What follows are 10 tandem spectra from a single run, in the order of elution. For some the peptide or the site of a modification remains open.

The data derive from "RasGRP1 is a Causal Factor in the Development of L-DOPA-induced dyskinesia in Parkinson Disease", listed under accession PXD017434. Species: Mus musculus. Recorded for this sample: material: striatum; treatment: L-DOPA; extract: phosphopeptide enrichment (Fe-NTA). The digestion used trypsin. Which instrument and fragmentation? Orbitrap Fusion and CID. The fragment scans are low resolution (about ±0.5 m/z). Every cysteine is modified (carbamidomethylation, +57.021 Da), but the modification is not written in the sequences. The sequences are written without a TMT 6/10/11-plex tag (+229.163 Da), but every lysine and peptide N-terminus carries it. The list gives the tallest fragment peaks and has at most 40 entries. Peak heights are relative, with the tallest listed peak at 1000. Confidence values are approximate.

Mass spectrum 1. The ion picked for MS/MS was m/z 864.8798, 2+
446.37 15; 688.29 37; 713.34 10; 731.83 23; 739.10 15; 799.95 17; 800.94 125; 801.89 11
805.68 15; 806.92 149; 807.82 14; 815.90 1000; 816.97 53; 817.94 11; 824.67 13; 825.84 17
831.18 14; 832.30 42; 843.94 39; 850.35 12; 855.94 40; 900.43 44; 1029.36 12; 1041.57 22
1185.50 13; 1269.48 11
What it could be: {"TEVEPDESS(+79.97)AAER": "50%", "TEVEPDES(+79.97)SAAER": "40%"}
Too few site-determining ions to place the modification firmly.
Protein: Alpha-2C adrenergic receptor (Adra2c, Q01337)
Species: Mus musculus
Assignments for the first candidate: 688.29: b4; 815.90: parent-H3PO4++; 855.94: parent-H2O++; 900.43: b6; 1041.57: y9; 1185.50: b9-H3PO4

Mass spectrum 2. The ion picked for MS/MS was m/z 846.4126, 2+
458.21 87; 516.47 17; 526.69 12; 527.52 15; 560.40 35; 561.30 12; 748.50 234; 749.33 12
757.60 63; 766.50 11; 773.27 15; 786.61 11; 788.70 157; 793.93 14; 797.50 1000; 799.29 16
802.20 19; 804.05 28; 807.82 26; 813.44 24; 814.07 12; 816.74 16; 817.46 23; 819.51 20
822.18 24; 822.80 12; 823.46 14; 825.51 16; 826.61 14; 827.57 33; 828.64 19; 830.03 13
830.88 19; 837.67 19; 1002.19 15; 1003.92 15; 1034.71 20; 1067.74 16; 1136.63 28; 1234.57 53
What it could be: {"LDS(+79.97)PSRS(+79.97)PSK": "60%", "LDS(+79.97)PS(+79.97)RSPSK": "25%", "other": "15%"}
Too few site-determining ions to place the modification firmly.
Protein: Phospholipid transfer protein C2CD2L (C2cd2l, Q80X80)
Species: Mus musculus
Assignments for the first candidate: 458.21: b2; 560.40: y3; 561.30: y3 isotope; 797.50: parent-H3PO4++; 1034.71: b7-H3PO4; 1136.63: y8-H3PO4; 1234.57: y8

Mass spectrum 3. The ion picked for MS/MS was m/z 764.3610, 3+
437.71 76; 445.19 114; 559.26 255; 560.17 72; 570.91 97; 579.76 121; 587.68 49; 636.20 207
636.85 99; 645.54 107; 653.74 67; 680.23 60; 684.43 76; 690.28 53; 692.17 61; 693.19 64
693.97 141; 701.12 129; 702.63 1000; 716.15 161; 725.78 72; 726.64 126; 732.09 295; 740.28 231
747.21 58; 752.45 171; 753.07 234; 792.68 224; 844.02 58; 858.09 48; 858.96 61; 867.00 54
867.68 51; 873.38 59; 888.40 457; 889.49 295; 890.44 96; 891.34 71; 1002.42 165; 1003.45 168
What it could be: {"QHSQT(+79.97)PSTLNPTMPASER": "55%", "QHS(+79.97)QTPSTLNPTMPASER": "25%", "other": "20%"}
Too few site-determining ions to place the modification firmly.
Assignments for the first candidate: 445.19: y4-NH3 or y8++; 559.26: y5; 560.17: y5 isotope; 645.54: b9++ or y17+++; 690.28: y6; 701.12: y13++; 702.63: b10++; 732.09: parent-H3PO4+++; 752.45: b12-H3PO4++; 873.38: b5-H2O; 888.40: y8; 889.49: y8 isotope; 1002.42: y9

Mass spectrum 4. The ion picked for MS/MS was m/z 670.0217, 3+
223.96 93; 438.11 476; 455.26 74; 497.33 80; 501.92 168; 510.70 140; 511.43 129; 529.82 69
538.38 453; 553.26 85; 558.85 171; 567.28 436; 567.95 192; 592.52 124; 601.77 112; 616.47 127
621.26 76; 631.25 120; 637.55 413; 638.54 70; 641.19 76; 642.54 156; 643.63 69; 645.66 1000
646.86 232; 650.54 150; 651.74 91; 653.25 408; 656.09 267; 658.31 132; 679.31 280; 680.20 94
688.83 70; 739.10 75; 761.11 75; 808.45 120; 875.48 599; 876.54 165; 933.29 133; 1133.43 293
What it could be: {"QHSSGT(+79.97)LLPVSSEK": "35%", "QHS(+79.97)SGTLLPVSSEK": "30%", "QHSS(+79.97)GTLLPVSSEK": "20%"}
Too few site-determining ions to place the modification firmly.
Protein: Exocyst complex component 1 (Exoc1, Q8R3S6)
Species: Mus musculus
Assignments for the first candidate: 438.11: y6++; 501.92: b7-H2O++; 510.70: b7++; 567.28: b8++; 592.52: y3; 621.26: y10-H3PO4++; 637.55: parent-H3PO4+++; 679.31: y4; 680.20: y4 isotope; 875.48: y6; 876.54: y6 isotope; 1133.43: b8

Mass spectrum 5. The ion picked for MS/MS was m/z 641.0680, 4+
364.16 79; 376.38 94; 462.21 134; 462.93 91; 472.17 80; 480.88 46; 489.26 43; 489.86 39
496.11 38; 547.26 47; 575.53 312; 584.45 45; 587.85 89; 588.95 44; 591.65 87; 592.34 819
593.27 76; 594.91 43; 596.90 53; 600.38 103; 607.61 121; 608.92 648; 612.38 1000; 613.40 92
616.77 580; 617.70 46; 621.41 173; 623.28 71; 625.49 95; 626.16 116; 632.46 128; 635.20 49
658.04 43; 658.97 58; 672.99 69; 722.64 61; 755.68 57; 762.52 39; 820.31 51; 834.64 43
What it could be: {"SDDS(+79.97)KSSS(+79.97)PEPVTHLK": "30%", "SDDSKSS(+79.97)S(+79.97)PEPVTHLK": "25%", "SDDSKS(+79.97)SS(+79.97)PEPVTHLK": "25%", "S(+79.97)DDSKSSS(+79.97)PEPVTHLK": "5%"}
Too few site-determining ions to place the modification firmly.
Protein: Rho GTPase-activating protein 1 (Arhgap1, Q5FWK3)
Species: Mus musculus
Assignments for the first candidate: 376.38: y1; 462.21: y6++; 489.26: y2; 547.26: b3; 575.53: y8++; 616.77: parent-H3PO4++++; 658.04: b8-H3PO4++

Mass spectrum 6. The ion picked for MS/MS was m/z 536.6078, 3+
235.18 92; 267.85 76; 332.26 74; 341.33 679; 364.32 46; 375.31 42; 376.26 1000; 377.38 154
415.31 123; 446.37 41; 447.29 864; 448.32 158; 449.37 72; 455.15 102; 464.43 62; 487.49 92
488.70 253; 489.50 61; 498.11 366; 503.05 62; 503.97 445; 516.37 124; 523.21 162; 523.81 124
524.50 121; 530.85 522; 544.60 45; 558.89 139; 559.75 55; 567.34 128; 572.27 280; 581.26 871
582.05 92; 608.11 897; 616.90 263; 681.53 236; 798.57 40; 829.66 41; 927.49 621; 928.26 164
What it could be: {"ISNS(+79.97)SEFSAK": "50%", "IS(+79.97)NSSEFSAK": "35%", "ISNSS(+79.97)EFSAK": "10%"}
Too few site-determining ions to place the modification firmly.
Protein: Pleckstrin and Sec7 domain containing 3 (Psd3, Q8C0E9)
Species: Mus musculus
Assignments for the first candidate: 267.85: y3++; 341.33: y4++; 376.26: y1; 377.38: y1 isotope; 415.31: b6-H3PO4++; 447.29: y2; 448.32: y2 isotope; 455.15: b6-H2O++; 464.43: b6++; 488.70: b7-H3PO4++; 503.97: parent-H3PO4+++; 516.37: a3 or y3-H2O; 523.81: y7-H2O++; 530.85: parent-H2O+++; 544.60: b3; 572.27: b8-H2O++; 581.26: b8++; 608.11: b9-H2O++; 616.90: b9++; 681.53: y4; 798.57: b5; 927.49: b6

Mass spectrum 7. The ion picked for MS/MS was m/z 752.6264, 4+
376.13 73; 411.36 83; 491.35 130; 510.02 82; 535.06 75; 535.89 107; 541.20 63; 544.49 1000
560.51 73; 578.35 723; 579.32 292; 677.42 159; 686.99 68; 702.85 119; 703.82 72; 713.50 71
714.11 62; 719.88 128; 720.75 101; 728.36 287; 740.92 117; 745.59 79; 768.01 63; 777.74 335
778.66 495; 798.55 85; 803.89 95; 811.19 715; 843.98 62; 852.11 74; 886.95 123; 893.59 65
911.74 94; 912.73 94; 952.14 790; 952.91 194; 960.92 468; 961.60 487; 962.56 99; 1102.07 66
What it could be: {"VQPEIEELDRS(+79.97)PSMPGQQVSDK": "75%", "VQPEIEELDRSPS(+79.97)MPGQQVSDK": "15%"}
Too few site-determining ions to place the modification firmly.
Protein: Synaptotagmin-5 (Syt5, Q9R0N5)
Species: Mus musculus
Assignments for the first candidate: 376.13: y1; 491.35: y2; 544.49: y8++; 578.35: y3; 579.32: y3 isotope; 677.42: y4; 719.88: b10++; 728.36: parent-H3PO4++++; 803.89: b11++; 852.11: b12++; 952.14: b14-H2O++; 960.92: b14++; 1102.07: b17++

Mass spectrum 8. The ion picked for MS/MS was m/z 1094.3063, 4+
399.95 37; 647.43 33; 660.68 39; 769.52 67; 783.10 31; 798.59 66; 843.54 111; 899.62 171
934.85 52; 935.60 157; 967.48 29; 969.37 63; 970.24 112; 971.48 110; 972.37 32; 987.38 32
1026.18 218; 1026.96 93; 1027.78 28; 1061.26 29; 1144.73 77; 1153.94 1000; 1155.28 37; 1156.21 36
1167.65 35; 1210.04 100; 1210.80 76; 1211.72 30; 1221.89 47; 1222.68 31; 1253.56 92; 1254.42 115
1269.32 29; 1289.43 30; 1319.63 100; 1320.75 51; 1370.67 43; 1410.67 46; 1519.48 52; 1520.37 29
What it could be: {"QCEPVQPVTTWEIASLPSTAVTSETLPGSLS(+79.97)PPVEK": "70%", "QCEPVQPVTTWEIASLPSTAVTSETLPGS(+79.97)LSPPVEK": "15%", "other": "15%"}
Too few site-determining ions to place the modification firmly.
Protein: Disks large homolog 1 (Dlg1, Q811D0)
Species: Mus musculus
Assignments for the first candidate: 399.95: y5++; 647.43: b3; 783.10: y13-H3PO4++; 798.59: y5; 843.54: b5; 899.62: b13++; 1144.73: y20-H2O++; 1153.94: y20++; 1167.65: b8; 1210.04: y21++; 1221.89: y10-H3PO4; 1253.56: y22++ or b21-H2O++; 1289.43: y23++; 1319.63: y10; 1320.75: y10 isotope; 1519.48: b26-H2O++

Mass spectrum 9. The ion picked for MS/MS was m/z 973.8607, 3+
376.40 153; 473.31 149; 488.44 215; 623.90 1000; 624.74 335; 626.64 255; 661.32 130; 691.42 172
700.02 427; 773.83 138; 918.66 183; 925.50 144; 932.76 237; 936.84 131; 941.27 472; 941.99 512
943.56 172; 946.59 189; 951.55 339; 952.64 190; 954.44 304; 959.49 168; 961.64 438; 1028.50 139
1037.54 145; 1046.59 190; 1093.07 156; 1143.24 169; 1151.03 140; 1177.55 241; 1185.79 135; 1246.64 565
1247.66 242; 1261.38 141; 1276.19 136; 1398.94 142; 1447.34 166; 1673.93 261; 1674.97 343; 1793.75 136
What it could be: {"LLPIDGANDLFFQPPPLT(+79.97)PTSK": "60%", "other": "40%"}
Assignments: 376.40: y1; 623.90: y9++; 626.64: b10++; 661.32: y4; 700.02: b11++; 773.83: b12++; 925.50: b15-H2O++; 941.27: parent-H3PO4+++; 954.44: y7-H3PO4; 1246.64: y9; 1247.66: y9 isotope; 1398.94: b11; 1673.93: b13

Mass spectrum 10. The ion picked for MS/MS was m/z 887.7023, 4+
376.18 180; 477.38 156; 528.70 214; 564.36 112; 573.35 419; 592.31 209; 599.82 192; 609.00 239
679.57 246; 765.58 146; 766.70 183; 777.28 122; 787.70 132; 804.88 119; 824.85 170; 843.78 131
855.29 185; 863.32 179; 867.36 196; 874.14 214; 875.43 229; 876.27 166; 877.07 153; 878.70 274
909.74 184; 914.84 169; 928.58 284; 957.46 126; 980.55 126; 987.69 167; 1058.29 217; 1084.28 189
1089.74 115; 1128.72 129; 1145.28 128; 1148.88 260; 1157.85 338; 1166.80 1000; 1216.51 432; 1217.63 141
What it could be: {"S(+79.97)MSETGTAAAPGVSSELLSVAAQTLLSSDTK": "30%", "SMSETGT(+79.97)AAAPGVSSELLSVAAQTLLSSDTK": "25%", "SMS(+79.97)ETGTAAAPGVSSELLSVAAQTLLSSDTK": "20%", "SMSET(+79.97)GTAAAPGVSSELLSVAAQTLLSSDTK": "10%", "other": "15%"}
Too few site-determining ions to place the modification firmly.
Protein: Protein capicua homolog (Cic, Q924A2)
Species: Mus musculus
Assignments for the first candidate: 376.18: y1; 477.38: y2; 573.35: b9++; 592.31: y3; 679.57: y4; 766.70: y5 or y13-H2O++; 863.32: parent-H3PO4++++; 1084.28: b20-H2O++; 1089.74: y19++; 1128.72: b21++; 1157.85: y21-H2O++; 1166.80: y21++; 1216.51: b10; 1217.63: b10 isotope